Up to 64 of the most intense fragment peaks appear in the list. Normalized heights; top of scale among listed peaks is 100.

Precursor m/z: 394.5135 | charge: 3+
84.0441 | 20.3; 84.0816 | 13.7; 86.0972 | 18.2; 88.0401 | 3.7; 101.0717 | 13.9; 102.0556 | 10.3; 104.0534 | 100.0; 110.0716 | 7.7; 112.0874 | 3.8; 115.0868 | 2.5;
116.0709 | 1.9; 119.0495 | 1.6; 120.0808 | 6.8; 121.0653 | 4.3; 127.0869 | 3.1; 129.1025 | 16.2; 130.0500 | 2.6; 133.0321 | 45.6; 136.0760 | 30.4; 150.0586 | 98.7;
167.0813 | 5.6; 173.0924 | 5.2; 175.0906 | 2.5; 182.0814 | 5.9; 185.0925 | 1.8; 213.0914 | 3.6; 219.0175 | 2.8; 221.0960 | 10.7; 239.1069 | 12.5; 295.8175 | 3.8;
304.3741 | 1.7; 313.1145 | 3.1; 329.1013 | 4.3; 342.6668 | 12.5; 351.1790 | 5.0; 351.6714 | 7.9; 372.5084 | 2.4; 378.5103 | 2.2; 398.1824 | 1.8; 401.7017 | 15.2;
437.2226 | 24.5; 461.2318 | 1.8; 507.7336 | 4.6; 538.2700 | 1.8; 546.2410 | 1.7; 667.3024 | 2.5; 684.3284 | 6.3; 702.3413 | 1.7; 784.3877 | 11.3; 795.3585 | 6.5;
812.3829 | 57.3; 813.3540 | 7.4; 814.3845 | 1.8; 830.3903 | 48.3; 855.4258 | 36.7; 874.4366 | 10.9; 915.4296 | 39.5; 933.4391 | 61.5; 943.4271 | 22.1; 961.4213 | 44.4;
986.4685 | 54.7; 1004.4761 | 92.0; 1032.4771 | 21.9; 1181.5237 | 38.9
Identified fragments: 150.0586 is y1, 221.0960 is y2, 461.2318 is y7++, 546.2410 is b4, 702.3413 is b5, 351.6714 is b5++, 830.3903 is b6, 961.4213 is b7, 1032.4771 is b8, 684.3284 is b5-H2O, 342.6668 is b5-H2O++, 812.3829 is b6-H2O, 813.3540 is b6-NH3, 943.4271 is b7-H2O, 507.7336 is b8-H2O++, 102.0556 is a1, 933.4391 is a7, 1004.4761 is a8, 1181.5237 is precursor, 84.0441 is imm E-H2O, 101.0717 is imm Q, 104.0534 is imm M, 112.0874 is imm R-NH3
Sequences that fit:
1. EMRERQMAM (confident, 99%)
Modified residues: none | Formula: C45H80N16O15S3 | Error: +3.0 ppm | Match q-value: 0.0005 | Protein's organism: Homo sapiens | Neutral mass: 1180.519 Da | Residues the ladder does not order: E1-M2, R3-E4

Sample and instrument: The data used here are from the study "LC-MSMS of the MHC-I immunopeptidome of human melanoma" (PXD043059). Species: Homo sapiens. The sample: extract: MHC class I immunoprecipitated peptides. The spectra come from peptides that were not subjected to protease digestion. Instrument: orbitrap.